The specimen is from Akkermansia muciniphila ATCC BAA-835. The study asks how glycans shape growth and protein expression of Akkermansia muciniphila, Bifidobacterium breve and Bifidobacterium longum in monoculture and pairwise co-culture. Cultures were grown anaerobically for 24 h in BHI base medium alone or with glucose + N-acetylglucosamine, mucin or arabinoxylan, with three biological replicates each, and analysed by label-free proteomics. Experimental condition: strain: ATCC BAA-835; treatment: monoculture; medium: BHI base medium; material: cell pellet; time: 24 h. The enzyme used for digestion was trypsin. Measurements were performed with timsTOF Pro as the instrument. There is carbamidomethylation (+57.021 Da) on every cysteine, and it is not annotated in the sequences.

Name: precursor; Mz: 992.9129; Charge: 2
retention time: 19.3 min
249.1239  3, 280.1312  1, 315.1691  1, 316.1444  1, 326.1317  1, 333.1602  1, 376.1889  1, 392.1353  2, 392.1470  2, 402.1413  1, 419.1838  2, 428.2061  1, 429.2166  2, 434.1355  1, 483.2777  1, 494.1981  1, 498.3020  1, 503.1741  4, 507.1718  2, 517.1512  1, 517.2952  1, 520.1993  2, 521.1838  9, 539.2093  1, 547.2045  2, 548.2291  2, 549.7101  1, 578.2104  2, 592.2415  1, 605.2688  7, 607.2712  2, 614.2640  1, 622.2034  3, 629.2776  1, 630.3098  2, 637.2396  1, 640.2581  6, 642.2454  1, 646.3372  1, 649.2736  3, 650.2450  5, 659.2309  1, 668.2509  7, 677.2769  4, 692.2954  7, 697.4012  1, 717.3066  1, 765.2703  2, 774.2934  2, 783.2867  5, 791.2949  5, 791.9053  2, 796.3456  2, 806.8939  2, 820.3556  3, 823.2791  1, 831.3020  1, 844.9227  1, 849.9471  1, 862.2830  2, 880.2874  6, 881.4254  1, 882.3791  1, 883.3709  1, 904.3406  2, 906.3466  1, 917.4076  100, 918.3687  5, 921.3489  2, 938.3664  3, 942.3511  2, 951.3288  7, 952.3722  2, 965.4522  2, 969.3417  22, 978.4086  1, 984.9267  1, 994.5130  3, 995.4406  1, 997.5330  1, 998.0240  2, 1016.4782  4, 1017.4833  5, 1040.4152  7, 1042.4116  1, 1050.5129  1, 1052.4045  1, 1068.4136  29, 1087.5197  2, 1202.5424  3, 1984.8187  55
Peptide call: EFDEFDDAVPQSWEDR (firm, 99%)
Elemental formula: C87H117N21O33; Calculated mass: 1983.8123 Da; Precursor error: -0.5 ppm; Matched intensity: 74%; Backbone bonds with an ion: 11 of 15; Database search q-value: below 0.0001; Protein match: Na+/H+ antiporter (Amuc_1617, B2ULZ3); Order not fixed by the main ion series: E1-D3, E14-R16
Peaks accounted for: 917.41 = y7; 1984.82 = precursor; 1068.41 = b9; 969.34 = b8; 521.18 = b4; 692.30 = y5; 605.27 = y4; 1040.42 = a9; 951.33 = b8-H2O; 668.25 = b5; 880.29 = b7-H2O; 640.26 = a5; 783.29 = b6; 1017.48 = y8+i; 650.25 = b5-H2O; 1016.48 = y8; 503.17 = b4-H2O; 249.12 = a2; 1202.54 = y10; 820.36 = y6; 765.27 = b6-H2O; 419.18 = y3; 1087.52 = y9; 392.15 = b3; 507.17 = int DEFD; 539.21 = int FDEF